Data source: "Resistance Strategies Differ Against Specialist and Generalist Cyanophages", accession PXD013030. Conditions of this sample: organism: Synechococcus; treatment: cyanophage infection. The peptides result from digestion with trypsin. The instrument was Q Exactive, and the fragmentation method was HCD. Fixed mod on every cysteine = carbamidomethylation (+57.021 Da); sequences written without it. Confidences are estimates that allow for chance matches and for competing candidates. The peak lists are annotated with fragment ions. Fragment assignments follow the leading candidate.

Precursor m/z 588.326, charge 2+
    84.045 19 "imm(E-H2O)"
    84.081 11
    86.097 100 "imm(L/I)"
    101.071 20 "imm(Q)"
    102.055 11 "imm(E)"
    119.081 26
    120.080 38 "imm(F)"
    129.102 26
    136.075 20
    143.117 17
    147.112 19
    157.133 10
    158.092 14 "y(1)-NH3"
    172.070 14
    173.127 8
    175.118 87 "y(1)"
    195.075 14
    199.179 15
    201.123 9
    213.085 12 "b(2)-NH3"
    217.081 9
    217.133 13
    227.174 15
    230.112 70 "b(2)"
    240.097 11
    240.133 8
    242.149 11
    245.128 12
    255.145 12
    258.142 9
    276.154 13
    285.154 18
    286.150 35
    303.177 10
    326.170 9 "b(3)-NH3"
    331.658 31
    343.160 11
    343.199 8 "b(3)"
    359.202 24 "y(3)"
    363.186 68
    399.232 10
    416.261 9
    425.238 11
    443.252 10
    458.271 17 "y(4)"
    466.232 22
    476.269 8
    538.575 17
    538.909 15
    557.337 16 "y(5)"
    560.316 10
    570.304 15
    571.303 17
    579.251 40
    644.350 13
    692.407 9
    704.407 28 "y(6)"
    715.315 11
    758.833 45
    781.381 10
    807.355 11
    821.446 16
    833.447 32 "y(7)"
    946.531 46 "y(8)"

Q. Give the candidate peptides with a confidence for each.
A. TQLEFVVPSR
P(correct): 0.99
Not ruled out: none close

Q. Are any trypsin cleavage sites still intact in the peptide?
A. There are none.

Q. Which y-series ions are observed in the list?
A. y1, y3, y4, y5, y6, y7 and y8.

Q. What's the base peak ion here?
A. The ion observed at m/z 86.097 is imm(L/I). It represents the immonium ion of leucine or isoleucine.

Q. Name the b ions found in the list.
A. b2 and b3.